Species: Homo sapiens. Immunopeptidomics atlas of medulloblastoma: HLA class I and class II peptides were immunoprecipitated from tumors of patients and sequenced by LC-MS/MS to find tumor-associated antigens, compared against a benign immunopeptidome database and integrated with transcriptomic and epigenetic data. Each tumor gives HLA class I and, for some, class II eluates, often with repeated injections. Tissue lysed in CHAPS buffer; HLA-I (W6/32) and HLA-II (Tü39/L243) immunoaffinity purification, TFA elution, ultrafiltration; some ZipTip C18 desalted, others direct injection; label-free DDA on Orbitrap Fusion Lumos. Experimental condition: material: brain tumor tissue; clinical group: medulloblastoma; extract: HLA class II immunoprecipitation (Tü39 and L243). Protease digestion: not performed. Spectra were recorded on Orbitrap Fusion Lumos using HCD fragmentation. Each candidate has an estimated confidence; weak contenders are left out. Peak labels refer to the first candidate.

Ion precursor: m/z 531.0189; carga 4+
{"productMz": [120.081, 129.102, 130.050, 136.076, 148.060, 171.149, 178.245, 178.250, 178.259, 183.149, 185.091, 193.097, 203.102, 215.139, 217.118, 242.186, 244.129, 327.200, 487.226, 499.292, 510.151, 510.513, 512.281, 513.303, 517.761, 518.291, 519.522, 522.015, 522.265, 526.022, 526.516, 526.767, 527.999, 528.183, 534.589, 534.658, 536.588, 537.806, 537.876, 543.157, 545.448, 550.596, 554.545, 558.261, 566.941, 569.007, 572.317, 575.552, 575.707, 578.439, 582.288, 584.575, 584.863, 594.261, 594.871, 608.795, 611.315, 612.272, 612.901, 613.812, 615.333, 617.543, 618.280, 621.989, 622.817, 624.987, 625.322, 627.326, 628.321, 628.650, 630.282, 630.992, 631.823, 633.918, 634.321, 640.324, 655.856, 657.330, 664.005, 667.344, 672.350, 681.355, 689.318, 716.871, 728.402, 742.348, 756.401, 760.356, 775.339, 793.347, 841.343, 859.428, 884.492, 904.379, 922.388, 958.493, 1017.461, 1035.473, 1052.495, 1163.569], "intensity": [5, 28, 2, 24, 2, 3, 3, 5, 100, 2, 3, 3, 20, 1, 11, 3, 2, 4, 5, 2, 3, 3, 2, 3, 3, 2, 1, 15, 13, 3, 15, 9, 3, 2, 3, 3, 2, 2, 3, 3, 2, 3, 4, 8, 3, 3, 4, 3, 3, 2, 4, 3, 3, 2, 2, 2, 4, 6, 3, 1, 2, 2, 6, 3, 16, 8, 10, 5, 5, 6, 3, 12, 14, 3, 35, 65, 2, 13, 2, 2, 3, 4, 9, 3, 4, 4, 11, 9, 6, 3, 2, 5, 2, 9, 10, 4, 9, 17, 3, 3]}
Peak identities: y2 (203.10), y6 (618.28), y7 (689.32), y8 (760.36), y9 (859.43), y10 (958.49), y17(3+) (621.99), b5 (630.28), b6 (793.35), b7 (922.39), b8 (1035.47), b9 (1163.57), b9(2+) (582.29), b10(2+) (631.82), b11(2+) (681.36), b12(2+) (716.87), b16(3+) (611.32), b17(3+) (640.32), y2-18 (185.09), y8-18 (742.35), y13-18(2+) (655.86), b5-18 (612.27), b6-18 (775.34), b7-18 (904.38), b8-18 (1017.46), b10-18(2+) (622.82), b11-18(2+) (672.35), prec-18(4+) (526.52), prec-17(4+) (526.77), internal LK (242.19), imm. Y (136.08)
First choice: EQRESYELKVVAADRGSPS [0.99]
Modifications: none
Formula: C89H145N27O33
Precursor error: -1.6 ppm
Protein match: Protocadherin-1 (PCDH1, Q08174)
Measured neutral mass: 2120.046 Da